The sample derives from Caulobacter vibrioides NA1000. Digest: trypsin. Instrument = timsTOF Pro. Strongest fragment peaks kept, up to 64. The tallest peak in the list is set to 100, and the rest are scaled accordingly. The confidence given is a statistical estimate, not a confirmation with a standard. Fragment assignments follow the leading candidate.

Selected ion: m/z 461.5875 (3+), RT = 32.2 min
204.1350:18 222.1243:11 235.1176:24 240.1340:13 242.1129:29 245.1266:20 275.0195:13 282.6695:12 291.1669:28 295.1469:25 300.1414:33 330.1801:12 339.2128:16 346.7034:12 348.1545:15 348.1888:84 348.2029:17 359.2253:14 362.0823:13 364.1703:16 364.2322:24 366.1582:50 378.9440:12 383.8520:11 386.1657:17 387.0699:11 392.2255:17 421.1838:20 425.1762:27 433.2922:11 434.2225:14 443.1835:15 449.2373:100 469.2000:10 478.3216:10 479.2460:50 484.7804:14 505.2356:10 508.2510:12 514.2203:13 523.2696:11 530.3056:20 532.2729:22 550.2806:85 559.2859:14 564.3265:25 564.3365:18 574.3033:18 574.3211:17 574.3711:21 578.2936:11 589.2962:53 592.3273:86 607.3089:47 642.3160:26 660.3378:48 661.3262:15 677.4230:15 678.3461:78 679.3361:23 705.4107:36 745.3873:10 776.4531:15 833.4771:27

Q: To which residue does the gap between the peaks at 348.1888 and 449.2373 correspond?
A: A residue mass of 101.0477, that of threonine (T), matches the observed gap of 101.0485.

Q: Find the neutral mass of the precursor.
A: With 1.00728 as the proton mass, (m/z − 1.00728) × 3 = 1381.741 Da.

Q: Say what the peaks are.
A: 449.2373 y_5, 592.3273 b_5, 550.2806 y_6, 348.1888 y_4, 678.3461 y_8, 589.2962 y_7-H2O, 479.2460 b_4, 366.1582 b_3, 660.3378 y_8-H2O, 607.3089 y_7, 705.4107 b_6, 291.1669 y_3, 833.4771 b_8, 295.1469 y_7-H2O^2, 235.1176 internal-PH, 532.2729 y_6-H2O, 574.3711 internal-PHLLI, 204.1350 y_2, 564.3365 a_5, 348.2029 internal-PHL, 574.3211 b_5-H2O, 348.1545 b_3-H2O, 677.4230 a_6, 776.4531 b_7, 661.3262 y_8-NH3, 330.1801 y_4-H2O

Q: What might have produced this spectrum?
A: MPHLLIAGTTGSGK (confident)